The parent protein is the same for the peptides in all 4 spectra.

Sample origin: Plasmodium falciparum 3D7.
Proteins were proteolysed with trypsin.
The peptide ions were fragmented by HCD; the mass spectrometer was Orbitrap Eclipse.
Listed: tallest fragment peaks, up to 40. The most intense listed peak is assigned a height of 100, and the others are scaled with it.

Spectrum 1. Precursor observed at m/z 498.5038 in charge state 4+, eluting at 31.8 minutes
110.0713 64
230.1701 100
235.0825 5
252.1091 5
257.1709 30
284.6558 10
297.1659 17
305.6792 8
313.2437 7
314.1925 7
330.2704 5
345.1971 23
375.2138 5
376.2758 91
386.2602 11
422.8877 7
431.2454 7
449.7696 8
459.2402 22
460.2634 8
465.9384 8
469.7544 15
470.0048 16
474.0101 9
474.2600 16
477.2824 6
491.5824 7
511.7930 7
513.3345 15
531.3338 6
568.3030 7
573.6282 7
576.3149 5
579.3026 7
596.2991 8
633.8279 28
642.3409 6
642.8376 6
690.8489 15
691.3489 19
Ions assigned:
376.2758  y1
513.3345  y2
257.1709  y2++
314.1925  y3++
345.1971  b1
459.2402  b2
596.2991  b3
477.2824  b4++
305.6792  y3-NH3++
511.7930  b5-H3PO4++
576.3149  b6-H3PO4++
633.8279  b7-H3PO4++
690.8489  b8-H3PO4++
431.2454  a2
568.3030  a3
474.0101  precursor-H3PO4++++
252.1091  NH internal
110.0713  immonium H
230.1701  tag ion
474.2600  precursor-H3PO4++++ M+1
691.3489  b8-H3PO4++ M+1
Ranking:
1) (+229.16)-DNHK(+229.16)S(+79.97)EDNHK(+229.16) | 99%

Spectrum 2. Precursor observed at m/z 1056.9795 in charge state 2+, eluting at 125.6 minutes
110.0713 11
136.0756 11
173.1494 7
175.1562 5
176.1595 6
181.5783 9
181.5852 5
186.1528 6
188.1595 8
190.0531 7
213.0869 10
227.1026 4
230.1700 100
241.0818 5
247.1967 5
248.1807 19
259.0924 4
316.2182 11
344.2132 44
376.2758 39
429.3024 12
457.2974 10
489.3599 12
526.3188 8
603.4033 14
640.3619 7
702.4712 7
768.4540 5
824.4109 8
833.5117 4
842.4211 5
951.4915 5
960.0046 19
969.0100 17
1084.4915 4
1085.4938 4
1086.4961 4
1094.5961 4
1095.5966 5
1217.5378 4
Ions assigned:
376.2758  y1
489.3599  y2
603.4033  y3
702.4712  y4
833.5117  y5
344.2132  b1
457.2974  b2
526.3188  b3-H3PO4
640.3619  b4-H3PO4
316.2182  a1
429.3024  a2
230.1700  tag ion
Ranking:
1) (+229.16)-NIS(+79.97)NS(+79.97)DMEMVNLK(+229.16) | 99%

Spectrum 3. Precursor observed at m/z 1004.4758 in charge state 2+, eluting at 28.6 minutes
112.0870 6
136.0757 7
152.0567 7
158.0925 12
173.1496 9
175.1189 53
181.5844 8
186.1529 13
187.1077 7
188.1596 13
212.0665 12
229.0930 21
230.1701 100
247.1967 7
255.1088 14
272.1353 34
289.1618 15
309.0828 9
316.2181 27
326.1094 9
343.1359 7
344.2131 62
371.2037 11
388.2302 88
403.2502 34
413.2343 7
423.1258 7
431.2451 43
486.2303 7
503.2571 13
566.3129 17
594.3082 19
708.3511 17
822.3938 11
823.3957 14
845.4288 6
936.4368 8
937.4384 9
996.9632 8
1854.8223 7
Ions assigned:
175.1189  y1
289.1618  y2
388.2302  y3
503.2571  y4
344.2131  b1
431.2451  b2
594.3082  b3
708.3511  b4
822.3938  b5
936.4368  b6
158.0925  y1-NH3
272.1353  y2-NH3
371.2037  y3-NH3
486.2303  y4-NH3
413.2343  b2-H2O
316.2181  a1
403.2502  a2
566.3129  a3
229.0930  NN internal
343.1359  NNN internal
112.0870  immonium R-NH3
136.0757  immonium Y
230.1701  tag ion
Ranking:
1) (+229.16)-NSYNNNNNNNIDVNR | 99%

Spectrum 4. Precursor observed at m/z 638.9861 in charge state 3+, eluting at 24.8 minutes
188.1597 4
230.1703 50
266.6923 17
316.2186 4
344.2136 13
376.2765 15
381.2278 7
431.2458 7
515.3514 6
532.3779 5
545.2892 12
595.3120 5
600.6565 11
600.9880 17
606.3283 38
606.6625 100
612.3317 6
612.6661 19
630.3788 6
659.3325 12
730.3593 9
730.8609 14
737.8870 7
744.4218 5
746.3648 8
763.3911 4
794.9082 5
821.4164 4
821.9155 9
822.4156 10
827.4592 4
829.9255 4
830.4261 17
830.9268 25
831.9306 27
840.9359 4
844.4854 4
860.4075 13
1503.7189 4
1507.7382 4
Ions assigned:
376.2765  y1
532.3779  y2
266.6923  y2++
381.2278  y4++
344.2136  b1
431.2458  b2
545.2892  b3
659.3325  b4
746.3648  b5
860.4075  b6
515.3514  y2-NH3
630.3788  y3-NH3
744.4218  y4-NH3
844.4854  y5-H3PO4
316.2186  a1
606.3283  precursor-H3PO4+++
230.1703  tag ion
Ranking:
1) (+229.16)-NSNNSNLT(+79.97)NDRK(+229.16) | 99%

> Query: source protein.
Protein CINCH (PF3D7_0407800, Q9U0K8).